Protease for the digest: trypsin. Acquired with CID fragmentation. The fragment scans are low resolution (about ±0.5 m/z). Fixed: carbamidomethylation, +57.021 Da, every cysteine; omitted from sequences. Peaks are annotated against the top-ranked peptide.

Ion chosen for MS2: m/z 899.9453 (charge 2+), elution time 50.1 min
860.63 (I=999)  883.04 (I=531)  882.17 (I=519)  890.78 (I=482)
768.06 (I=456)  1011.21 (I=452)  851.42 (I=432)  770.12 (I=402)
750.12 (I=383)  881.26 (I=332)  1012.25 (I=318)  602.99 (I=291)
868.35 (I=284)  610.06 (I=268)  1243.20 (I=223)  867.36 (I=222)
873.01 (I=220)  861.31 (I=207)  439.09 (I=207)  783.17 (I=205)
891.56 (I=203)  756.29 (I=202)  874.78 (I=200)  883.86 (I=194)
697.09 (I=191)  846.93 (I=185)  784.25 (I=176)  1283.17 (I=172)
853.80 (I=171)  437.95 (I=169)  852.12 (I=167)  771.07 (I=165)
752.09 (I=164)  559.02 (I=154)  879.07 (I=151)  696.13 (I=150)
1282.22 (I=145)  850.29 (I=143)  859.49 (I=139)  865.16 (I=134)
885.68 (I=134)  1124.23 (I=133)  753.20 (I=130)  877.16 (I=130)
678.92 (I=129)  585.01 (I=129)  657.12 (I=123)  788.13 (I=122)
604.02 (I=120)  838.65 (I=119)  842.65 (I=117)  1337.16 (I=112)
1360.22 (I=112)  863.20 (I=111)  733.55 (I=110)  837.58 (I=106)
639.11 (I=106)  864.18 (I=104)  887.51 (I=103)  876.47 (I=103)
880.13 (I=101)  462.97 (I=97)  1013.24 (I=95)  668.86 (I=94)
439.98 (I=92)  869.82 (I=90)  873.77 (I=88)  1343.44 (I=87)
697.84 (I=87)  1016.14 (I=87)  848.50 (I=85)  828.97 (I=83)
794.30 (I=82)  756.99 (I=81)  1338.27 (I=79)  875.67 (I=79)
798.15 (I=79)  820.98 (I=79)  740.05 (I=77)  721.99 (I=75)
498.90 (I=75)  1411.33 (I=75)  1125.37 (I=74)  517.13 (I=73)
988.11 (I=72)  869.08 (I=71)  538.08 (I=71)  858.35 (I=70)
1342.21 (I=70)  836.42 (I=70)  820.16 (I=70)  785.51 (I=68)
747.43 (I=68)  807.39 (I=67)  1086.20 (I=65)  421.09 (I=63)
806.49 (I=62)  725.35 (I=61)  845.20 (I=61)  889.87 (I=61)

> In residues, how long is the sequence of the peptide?
It has 18 residues.

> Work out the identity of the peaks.
421.09 (y3-H2O), 439.09 (y3), 498.90 (b6-H2O), 517.13 (b6), 538.08 (y4), 639.11 (y5), 657.12 (b8-H2O), 696.13 (y6), 756.29 (y15 2+), 770.12 (b9-H2O), 771.07 (b9-H2O isotope), 783.17 (y7), 788.13 (b9), 881.26 (y8-NH3), 890.78 (p-H2O 2+), 1011.21 (y9), 1012.25 (y9 isotope), 1016.14 (b11), 1124.23 (y10), 1125.37 (y10 isotope)

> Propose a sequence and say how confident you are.
DATTGAGTIIDSGTVYTR 99%

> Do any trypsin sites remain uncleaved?
The peptide contains none.

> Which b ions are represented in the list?
b6, b9 and b11.

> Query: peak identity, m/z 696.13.
m/z: 696.13 | Ion: y6 | Description: the last 6 residues (GTVYTR), charge 1+

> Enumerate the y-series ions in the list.
y3, y4, y5, y6, y7, y9, y10 and y15.